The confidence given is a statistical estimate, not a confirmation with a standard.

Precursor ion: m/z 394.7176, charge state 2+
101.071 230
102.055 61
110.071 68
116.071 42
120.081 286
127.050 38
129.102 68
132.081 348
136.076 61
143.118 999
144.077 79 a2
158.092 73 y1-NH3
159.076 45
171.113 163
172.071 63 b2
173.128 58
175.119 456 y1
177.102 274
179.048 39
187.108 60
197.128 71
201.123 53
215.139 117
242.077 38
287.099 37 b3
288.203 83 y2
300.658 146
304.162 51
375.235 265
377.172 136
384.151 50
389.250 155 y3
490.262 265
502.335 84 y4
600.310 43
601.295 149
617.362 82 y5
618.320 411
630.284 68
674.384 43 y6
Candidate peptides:
  [Carbamidomethyl]-GGDITLR [0.85]
  GLQDSIR [0.10]
Calculated mass: 787.4188 Da
Explained intensity: 20%
Cleavages seen: 6 of 6
From protein: Protein NDRG2 (NDRG2, Q9UN36)
Location: 248-254

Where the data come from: The biological source of the sample is Homo sapiens. Enzymatic digestion was performed using trypsin. The mass spectrometer used was Q Exactive, with HCD as the fragmentation method.